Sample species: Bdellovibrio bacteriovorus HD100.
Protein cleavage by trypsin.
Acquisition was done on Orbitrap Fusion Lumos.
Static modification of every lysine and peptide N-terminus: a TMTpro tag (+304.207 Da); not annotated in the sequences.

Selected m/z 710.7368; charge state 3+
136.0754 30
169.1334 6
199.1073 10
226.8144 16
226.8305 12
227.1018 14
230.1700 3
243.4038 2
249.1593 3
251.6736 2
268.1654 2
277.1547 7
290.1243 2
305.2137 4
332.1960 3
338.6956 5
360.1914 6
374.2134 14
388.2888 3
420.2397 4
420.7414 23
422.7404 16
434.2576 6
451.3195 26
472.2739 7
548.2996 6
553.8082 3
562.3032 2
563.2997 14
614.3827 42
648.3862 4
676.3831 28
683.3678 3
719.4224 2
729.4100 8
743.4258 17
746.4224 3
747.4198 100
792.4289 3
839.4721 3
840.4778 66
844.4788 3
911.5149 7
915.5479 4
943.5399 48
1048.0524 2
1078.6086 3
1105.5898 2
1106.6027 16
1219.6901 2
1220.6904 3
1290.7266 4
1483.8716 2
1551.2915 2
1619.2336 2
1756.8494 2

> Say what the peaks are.
b4 747.4198
y4 840.4778
b6 943.5399
y2 614.3827
imm. Y 136.0754
b3 676.3831
y1 451.3195
y4^2+ 420.7414
y3 743.4258
b7 1106.6027
int PE 227.1018
b2 563.2997
int PE-CO 199.1073
b4-H2O 729.4100
y5 911.5149
int YL 277.1547
int PVY 360.1914
b1 434.2576
b9 1290.7266
a6 915.5479
a3 648.3862
cleaved tag 305.2137
int YL-CO 249.1593
b5 844.4788
a7 1078.6086
int APV 268.1654
a4 719.4224
b8 1219.6901

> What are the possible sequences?
EEIAPVYLAPEYK
Confidence in the match: almost certain, 99%

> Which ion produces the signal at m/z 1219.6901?
m/z 1219.6901 is identified as b8, representing the first 8 residues (EEIAPVYL), charge 1+.

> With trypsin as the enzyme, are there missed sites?
Count: 0.